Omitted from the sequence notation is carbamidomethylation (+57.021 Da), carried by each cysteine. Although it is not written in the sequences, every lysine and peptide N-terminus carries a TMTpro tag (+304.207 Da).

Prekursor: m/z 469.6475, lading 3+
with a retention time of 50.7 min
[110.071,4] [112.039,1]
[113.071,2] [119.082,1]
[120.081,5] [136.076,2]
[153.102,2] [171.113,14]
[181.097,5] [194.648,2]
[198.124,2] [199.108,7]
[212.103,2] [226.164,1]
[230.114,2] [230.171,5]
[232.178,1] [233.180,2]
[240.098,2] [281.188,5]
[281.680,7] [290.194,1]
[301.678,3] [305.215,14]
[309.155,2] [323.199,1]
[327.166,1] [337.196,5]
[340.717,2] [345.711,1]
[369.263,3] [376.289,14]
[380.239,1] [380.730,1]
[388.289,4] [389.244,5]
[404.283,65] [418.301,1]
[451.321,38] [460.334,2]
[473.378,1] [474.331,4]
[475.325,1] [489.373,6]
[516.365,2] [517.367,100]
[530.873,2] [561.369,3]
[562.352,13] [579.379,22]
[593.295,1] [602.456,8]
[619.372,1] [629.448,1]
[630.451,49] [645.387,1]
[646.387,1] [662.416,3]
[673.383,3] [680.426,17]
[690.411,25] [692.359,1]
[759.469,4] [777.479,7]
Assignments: 517.367 b2; 404.283 b1; 630.451 b3; 451.321 y1; 579.379 y2; 680.426 y3; 305.215 whole tag; 171.113 internal PT-28; 376.289 a1; 562.352 y2-17; 602.456 a3; 199.108 internal PT; 777.479 y4; 281.680 y2-17(2+); 489.373 a2; 181.097 internal PT-18; 389.244 y4(2+); 759.469 y4-18; 561.369 y2-18; 662.416 y3-18; 309.155 internal PTQ-18; 212.103 internal TQ-18; 230.114 internal TQ; 340.717 y3(2+); 327.166 internal PTQ; 226.164 y1(2+); 380.730 y4-17(2+); 380.239 y4-18(2+); 290.194 y2(2+)
First choice: VLLPTQK (prob. 99%)
Modifications: only the fixed ones
Theoretical neutral mass: 1405.9154 Da
Precursor error: +3.8 ppm
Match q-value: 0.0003
Measured neutral mass: 1405.921 Da
Residues whose order the peaks leave open: none

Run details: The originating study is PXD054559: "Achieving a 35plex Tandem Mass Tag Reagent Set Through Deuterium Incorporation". Sample source (organism): Homo sapiens. The sample: material: cells. Proteins were digested with trypsin. Peptides were fragmented with HCD.